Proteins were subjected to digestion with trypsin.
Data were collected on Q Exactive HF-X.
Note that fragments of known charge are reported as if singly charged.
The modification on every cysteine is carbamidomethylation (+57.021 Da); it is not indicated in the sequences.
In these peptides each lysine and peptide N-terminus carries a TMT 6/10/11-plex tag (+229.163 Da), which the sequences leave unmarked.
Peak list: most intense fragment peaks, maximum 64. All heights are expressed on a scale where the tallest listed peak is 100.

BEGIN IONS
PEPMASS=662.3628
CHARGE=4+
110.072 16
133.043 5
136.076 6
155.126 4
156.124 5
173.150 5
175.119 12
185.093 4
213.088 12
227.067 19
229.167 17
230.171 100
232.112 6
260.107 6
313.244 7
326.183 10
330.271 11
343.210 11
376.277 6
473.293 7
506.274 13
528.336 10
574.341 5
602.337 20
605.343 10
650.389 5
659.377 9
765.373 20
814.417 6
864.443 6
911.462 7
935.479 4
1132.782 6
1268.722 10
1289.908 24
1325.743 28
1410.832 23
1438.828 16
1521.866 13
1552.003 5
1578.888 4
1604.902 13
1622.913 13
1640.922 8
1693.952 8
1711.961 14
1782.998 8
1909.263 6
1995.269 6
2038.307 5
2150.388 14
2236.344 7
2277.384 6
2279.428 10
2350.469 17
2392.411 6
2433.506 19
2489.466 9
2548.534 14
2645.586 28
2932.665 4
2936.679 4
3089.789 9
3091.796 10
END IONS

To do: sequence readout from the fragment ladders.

Converting the precursor at m/z 662.3628 (4+) to neutral mass gives 2645.422 Da.

y ions read from the C-terminal end; the starting point is water plus a proton (19.018):
y1 175.119: +156.101 = R
y3 343.210: +168.091 = a gap consistent with A + P
y4 506.274: +163.064 = Y
y5 605.343: +99.069 = V
y6 765.373: +160.030 = C(+57.02)
y7 864.443: +99.070 = V
y8 935.479: +71.036 = A
MH+ exceeds the last y ion by 1710.95, corresponding to a gap, left open

With a proton (1.007) as the starting point, the b ladder from the N-terminus reads:
b? 528.336: +527.329 = a gap, left open
b? 659.377: +131.041 = M
b? 911.462: +252.085 = a gap consistent with D + H
b? 1268.722: +357.260 = K(+229.16)
b? 1325.743: +57.021 = G
b? 1438.828: +113.085 = L/I
b? 1640.922: +202.094 = a gap consistent with A + M, or T + T
b? 1711.961: +71.039 = A
b? 1782.998: +71.037 = A

These steps get as far as [gap 527.329]M[gap 252.085]KGL[gap 202.094]AAVCVY[gap 168.091]R, leaving the gaps open. Read L as L or I.

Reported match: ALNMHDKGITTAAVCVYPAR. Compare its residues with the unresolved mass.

[+229.1629]-ALN accounts for the 527.329 gap (calc. 527.327).
HD accounts for the 252.085 gap (calc. 252.086).
TT accounts for the 202.094 gap (calc. 202.095).
PA accounts for the 168.091 gap (calc. 168.090).
The peptide's calculated mass is 2645.419 Da.

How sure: secure, 99%
Matched peaks: 230.171 = intact tag, 1325.743 = b8, 1410.832 = a9, 765.373 = y6, 110.072 = imm. H, 1438.828 = b9, 1711.961 = b12, 506.274 = y4, 1622.913 = b11-H2O, 1521.866 = b10-H2O, 175.119 = y1, 343.210 = y3, 605.343 = y5, 1268.722 = b7, 326.183 = y3-NH3, 528.336 = b3, 659.377 = b4, 1782.998 = b13, 1640.922 = b11, 1693.952 = b12-H2O, 911.462 = b6, 136.076 = imm. Y, 864.443 = y7, 133.043 = imm. C(cam), 935.479 = y8